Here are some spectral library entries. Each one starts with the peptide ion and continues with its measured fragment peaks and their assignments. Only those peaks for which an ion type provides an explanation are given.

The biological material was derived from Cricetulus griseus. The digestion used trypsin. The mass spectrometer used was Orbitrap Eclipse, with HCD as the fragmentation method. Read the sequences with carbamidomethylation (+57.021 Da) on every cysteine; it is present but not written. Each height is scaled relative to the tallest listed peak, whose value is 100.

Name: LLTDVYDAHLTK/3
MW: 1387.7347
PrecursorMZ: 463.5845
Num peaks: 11
147.11 61 y1
199.18 100 a2
227.18 24 b2
285.18 8 y5^2+
316.15 17 internal-TDV
424.22 9 y7^2+
569.34 21 y5
684.37 33 y6
847.43 57 y7
946.50 17 y8
1061.51 12 y9
Confidence in the match: confident

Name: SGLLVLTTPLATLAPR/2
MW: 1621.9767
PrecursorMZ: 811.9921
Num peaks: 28
183.15 15 internal-PL-CO
185.16 9 internal-LV-CO
197.13 7 internal-LT-H2O
211.14 8 internal-PL
213.16 7 internal-LV
215.14 4 internal-LT
230.15 5 a3
258.14 66 b3
272.17 7 y2
312.19 7 internal-TPL
353.22 5 b4-H2O
357.21 8 internal-ATLA
371.23 48 b4
442.30 19 a5
452.29 7 b5-H2O
470.30 34 b5
557.34 4 y5
565.37 6 b6-H2O
583.38 8 b6
618.37 4 y12-NH3^2+
628.38 5 y6
666.42 4 b7-H2O
838.51 84 y8
939.56 38 y9
1040.61 97 y10
1135.68 7 y11-H2O
1153.69 100 y11
1252.76 37 y12
Confidence in the match: confident

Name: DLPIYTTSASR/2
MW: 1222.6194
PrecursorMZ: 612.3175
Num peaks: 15
136.08 79 Y immonium
175.12 12 y1
201.12 29 a2
229.12 8 b2
326.17 13 b3
374.20 10 internal-PIY
420.22 6 y4
489.25 8 y9-H2O^2+
498.26 46 y9^2+
521.27 11 y5
622.31 29 y6
767.37 5 y7-H2O
785.38 100 y7
898.46 22 y8
995.52 32 y9
Confidence in the match: confident